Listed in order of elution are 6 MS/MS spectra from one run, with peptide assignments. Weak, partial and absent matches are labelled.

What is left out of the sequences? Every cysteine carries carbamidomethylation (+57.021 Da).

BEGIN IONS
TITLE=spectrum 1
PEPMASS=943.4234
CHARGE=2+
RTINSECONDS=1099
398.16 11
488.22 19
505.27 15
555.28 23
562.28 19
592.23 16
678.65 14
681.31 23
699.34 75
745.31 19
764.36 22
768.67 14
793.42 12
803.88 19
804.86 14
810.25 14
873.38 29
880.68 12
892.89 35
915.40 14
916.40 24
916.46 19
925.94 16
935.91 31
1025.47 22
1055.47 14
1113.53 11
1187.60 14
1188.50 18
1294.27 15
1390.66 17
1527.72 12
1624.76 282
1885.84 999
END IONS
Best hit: TCPHNYVVTDHGACVR, 0.99
Modifications: only the fixed ones; Backbone bonds with an ion: 8 of 15; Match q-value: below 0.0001
What each peak is:
488.22 y4-NH3
562.28 y5
592.23 b5-H2O
699.34 y6
764.36 y13^2
803.88 y14-H2O^2
892.89 y15^2
915.40 y8
1055.47 b9-NH3
1113.53 y10
1390.66 y12
1527.72 y13
1624.76 y14
1885.84 precursor

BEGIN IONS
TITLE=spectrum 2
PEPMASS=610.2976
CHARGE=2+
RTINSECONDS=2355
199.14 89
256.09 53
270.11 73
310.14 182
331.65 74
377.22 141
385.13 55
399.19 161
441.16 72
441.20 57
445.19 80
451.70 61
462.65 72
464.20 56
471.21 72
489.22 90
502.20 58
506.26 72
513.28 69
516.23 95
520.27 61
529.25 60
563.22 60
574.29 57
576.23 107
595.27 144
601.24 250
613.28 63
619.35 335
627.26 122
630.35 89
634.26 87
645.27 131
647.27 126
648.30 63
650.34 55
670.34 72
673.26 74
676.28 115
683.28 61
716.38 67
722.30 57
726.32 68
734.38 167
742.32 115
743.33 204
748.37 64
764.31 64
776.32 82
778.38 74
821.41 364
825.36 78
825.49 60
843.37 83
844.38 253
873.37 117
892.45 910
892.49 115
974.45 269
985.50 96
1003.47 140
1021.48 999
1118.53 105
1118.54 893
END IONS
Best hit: TPEASDLEMVK, 0.99
Modifications: none; Backbone bonds with an ion: 8 of 10; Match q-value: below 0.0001
What each peak is:
310.14 b3-H2O
377.22 y3
399.19 b4
506.26 y4
601.24 b6
613.28 PEASDL internal
619.35 y5
734.38 y6
821.41 y7
825.36 b8-H2O
843.37 b8
892.45 y8
1003.47 y9-H2O
1021.48 y9
1118.54 y10

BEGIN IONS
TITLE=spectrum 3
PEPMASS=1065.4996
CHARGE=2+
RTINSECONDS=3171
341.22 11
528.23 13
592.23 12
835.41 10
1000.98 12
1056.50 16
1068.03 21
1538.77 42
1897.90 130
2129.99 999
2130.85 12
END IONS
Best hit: MTPMMPDSVEANKDIEPPK, 0.60; or none of these, 0.40
What each peak is:
341.22 y3
592.23 b5
835.41 y15^2
1056.50 precursor-H2O^2
1538.77 y14
1897.90 y17
2129.99 precursor

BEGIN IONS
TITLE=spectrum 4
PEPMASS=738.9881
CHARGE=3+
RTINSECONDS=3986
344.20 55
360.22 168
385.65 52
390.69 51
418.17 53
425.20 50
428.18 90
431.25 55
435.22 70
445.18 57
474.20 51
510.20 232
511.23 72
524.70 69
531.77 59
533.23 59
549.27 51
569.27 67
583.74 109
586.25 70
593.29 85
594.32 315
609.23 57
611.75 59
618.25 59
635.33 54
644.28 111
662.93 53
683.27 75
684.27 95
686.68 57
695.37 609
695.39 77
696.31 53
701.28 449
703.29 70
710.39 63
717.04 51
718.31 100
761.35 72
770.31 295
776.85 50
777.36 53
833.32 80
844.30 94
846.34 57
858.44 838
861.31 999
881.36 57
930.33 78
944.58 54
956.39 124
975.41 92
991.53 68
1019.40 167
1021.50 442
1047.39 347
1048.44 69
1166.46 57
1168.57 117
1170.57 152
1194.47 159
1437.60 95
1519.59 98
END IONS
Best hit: ERDANDCWFYYTYAVNK, 0.99
Modifications: only the fixed ones; Backbone bonds with an ion: 10 of 16; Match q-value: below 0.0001
What each peak is:
360.22 y3
428.18 YYT internal
431.25 y4
435.22 TYAV internal
474.20 FYY internal
586.25 b5
594.32 y5
683.27 b6-H2O
695.37 y6
701.28 b6
833.32 a7
844.30 b7-NH3
858.44 y7
861.31 b7
956.39 y15-H2O^2
1019.40 a8
1021.50 y8
1047.39 b8
1168.57 y9
1194.47 b9

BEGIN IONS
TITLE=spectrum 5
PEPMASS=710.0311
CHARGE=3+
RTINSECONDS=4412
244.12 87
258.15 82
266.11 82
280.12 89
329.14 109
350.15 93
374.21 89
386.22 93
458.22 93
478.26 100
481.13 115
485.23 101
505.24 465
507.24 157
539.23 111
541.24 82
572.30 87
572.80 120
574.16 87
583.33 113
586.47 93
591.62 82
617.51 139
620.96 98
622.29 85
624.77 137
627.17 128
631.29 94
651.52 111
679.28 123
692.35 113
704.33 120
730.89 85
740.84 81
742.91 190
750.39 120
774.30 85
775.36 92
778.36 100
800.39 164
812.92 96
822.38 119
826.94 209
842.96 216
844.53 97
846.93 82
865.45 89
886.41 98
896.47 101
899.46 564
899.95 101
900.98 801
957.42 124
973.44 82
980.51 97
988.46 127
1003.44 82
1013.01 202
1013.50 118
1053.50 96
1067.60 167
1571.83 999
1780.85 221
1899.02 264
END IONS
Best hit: NDVDISINIRPICIPCTK, 0.90
Modifications: only the fixed ones; Backbone bonds with an ion: 8 of 17; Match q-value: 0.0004
What each peak is:
244.12 y4-H2O^2
329.14 b3
505.24 y4
572.80 y9^2
742.91 y12^2
778.36 y6
842.96 y14^2
1571.83 y13
1899.02 y16

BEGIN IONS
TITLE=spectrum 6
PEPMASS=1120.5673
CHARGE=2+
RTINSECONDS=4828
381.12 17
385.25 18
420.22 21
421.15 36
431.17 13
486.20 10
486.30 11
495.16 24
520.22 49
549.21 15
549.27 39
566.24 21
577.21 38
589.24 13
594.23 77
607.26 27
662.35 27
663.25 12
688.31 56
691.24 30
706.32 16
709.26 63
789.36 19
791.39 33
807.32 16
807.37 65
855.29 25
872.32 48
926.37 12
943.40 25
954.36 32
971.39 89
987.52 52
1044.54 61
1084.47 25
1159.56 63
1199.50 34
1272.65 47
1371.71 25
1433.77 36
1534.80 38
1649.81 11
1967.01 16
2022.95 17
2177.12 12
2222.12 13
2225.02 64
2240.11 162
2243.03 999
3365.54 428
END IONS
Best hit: CIM(ox)VSVTPALSSDYTLTPLR, 0.90
Modifications: oxidation on M3; Backbone bonds with an ion: 8 of 19; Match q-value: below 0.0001
What each peak is:
385.25 y3
421.15 b3
486.30 y4
520.22 b4
589.24 b5-H2O
607.26 b5
688.31 b6-H2O
706.32 b6
789.36 b7-H2O
807.37 b7
1433.77 y13
1534.80 y14
1967.01 y18
2240.11 precursor

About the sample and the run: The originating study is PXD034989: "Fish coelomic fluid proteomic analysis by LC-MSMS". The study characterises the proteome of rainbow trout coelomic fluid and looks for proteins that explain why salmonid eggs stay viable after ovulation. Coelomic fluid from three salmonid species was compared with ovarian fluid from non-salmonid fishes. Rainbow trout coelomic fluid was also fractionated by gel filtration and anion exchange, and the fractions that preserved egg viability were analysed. The sample was digested using trypsin. Tandem mass spectra were obtained on timsTOF Pro.